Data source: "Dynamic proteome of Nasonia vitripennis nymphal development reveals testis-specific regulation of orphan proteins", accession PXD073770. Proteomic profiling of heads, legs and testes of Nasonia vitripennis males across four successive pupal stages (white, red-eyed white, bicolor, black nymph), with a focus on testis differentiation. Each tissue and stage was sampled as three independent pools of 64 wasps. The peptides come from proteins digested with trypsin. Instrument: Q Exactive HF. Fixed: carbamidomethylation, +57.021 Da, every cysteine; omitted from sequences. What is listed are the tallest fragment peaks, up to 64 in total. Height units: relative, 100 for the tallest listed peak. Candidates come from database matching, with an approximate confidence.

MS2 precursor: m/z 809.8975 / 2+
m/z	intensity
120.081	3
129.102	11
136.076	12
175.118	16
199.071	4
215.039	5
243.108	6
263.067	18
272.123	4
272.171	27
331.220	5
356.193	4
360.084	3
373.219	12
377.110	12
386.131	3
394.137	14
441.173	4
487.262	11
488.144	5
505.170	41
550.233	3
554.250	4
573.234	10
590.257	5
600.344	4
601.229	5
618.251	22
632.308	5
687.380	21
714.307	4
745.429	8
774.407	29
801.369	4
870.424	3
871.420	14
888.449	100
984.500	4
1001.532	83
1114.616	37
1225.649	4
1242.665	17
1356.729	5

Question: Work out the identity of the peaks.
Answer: y1+ +R 175.118, y2+ +P 272.171, y3+ +T 373.219, y4+ +N 487.262, y5+ +L 600.344, y6+ +S 687.380, y7+ +S 774.407, y8+ +N 888.449, y9+ +I 1001.532, y10+ +L 1114.616, y11+ +Q 1242.665, y12+ +N 1356.729, b2+ +M[+15.9949]D 263.067, b3+ +N 377.110, b4+ +Q 505.170, b5+ +L 618.251, y3-NH3+ 356.193, y8-NH3+ 871.420, y9-NH3+ 984.500, y11-NH3+ 1225.649, b2-CH4SO+ 199.071, b3-NH3+ 360.084, b4-CH4SO+ 441.173, b4-NH3+ 488.144, b5-NH3+ 601.229, b6-NH3+ 714.307, a5+ 590.257, parent-NH3++ 801.369, internal NQ 243.108

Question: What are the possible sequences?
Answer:
1) M[+15.9949]DNQLINSSLNTPR (high)

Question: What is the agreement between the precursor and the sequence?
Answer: The calculated m/z comes out at 809.8963, for an error of +1.5 ppm.

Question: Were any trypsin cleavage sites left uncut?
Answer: No missed sites.

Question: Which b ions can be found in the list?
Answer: b2, b3, b4 and b5.

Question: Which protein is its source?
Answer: Eukaryotic translation initiation factor 4 gamma 3-like (A0A7M6UG08), residues 589 to 602.